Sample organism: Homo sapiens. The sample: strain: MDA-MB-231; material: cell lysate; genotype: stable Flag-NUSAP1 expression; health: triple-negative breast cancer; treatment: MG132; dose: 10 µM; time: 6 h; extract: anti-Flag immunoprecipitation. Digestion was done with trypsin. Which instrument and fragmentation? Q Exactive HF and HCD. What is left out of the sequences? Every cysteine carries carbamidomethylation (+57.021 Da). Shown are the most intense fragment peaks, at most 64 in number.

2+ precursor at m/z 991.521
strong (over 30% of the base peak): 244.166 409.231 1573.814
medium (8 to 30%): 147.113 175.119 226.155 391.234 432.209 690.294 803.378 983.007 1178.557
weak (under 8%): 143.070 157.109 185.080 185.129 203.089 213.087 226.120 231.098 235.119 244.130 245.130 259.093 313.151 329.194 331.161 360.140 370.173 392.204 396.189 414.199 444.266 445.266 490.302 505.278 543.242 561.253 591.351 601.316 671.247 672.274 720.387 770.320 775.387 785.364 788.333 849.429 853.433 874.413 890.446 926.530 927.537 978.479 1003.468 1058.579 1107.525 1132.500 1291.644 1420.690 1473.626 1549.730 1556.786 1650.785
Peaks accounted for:
| m/z | ion |
|---|---|
| 175.119 | y1 |
| 409.231 | y3 |
| 1058.579 | y9 |
| 853.433 | b7 |
| 1573.814 | b14 |
| 157.109 | y1-H2O |
| 392.204 | y3-NH3 |
| 1556.786 | b14-NH3 |
| 983.007 | p-NH3++ |
Peptide call: RGPVWQEAPQLPVDPHR
Probability correct: 0.90
Monoisotopic mass: 1981.0282 Da | Cleavages seen: 4 of 16 | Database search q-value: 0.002 | Source protein: ATP-dependent RNA helicase DHX30 (DHX30, Q7L2E3) | Species: Homo sapiens
Looks chimeric with: SDKTEEIAEEEETVFPK [z=2] - y1 147.113, y2 244.166, b3 331.161, y3 391.234, b4 432.209, y4 490.302, b5 561.253, y5 591.351, b6 690.294, b7 803.378, b8 874.413, y8 978.479, y9 1107.525, b10 1132.500, y10 1178.557, y11 1291.644, y12 1420.690, y13 1549.730, y14 1650.785